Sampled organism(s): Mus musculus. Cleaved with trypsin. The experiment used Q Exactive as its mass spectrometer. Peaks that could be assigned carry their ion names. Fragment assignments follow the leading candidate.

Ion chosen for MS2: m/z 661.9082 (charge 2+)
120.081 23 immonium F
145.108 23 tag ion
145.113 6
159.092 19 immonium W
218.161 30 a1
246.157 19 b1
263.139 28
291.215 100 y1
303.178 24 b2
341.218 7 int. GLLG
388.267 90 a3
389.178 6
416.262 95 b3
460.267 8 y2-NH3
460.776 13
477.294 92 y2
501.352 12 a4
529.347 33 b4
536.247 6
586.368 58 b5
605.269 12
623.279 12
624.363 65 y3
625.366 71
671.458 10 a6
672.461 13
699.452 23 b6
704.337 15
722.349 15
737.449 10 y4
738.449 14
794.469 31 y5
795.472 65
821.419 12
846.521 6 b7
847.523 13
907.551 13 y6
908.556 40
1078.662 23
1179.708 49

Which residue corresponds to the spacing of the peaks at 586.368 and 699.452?
Subtraction gives 113.084, which matches the residue mass of leucine or isoleucine (L/I) (113.084).

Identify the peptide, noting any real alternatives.
[iTRAQ4plex]-TGLLGIFWK[iTRAQ4plex], 99%

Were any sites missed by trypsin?
Count: 0.

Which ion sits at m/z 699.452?
The peak at m/z 699.452 belongs to b6, i.e. the first 6 residues (TGLLGI), charge 1+.

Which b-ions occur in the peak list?
b1, b2, b3, b4, b5, b6 and b7.

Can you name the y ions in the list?
y1, y2, y3, y4, y5 and y6.